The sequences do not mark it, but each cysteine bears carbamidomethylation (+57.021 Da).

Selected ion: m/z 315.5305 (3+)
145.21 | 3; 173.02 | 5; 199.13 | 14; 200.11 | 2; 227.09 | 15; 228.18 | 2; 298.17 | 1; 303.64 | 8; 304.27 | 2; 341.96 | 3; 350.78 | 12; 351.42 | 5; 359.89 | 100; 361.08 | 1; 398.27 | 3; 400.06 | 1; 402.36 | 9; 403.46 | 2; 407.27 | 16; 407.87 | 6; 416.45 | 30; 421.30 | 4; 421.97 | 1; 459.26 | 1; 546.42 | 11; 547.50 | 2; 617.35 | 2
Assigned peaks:
y4: 459.26
y5 +S: 546.42
y6 +A: 617.35
y7++ +T: 359.89
y8++ +L: 416.45
y7-H2O++: 350.78
y8-H2O++: 407.27
a2: 199.13
b2 or y2-NH3: 227.09
y5 isotope: 547.50
Match: LLTASSKPK 0.99
Mods: none
Molecular formula: C42H77N11O13
Calculated mass: 943.5702 Da
Precursor error: -0.6 ppm
Share of listed intensity explained: 78%
Bond coverage: 5 of 8
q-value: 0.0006
Measured neutral mass: 943.570 Da
Residues the ladder does not order: S6-K9

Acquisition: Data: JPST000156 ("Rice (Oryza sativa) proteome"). The analysed material came from Oryza sativa. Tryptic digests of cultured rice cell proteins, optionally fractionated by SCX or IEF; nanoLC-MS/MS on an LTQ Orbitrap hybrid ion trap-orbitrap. Conditions of this sample: material: undifferentiated cultured cells; extract: tryptic digest. Digest: trypsin. Measurements were performed with LTQ Orbitrap as the instrument. The fragment scans are low resolution (about ±0.5 m/z).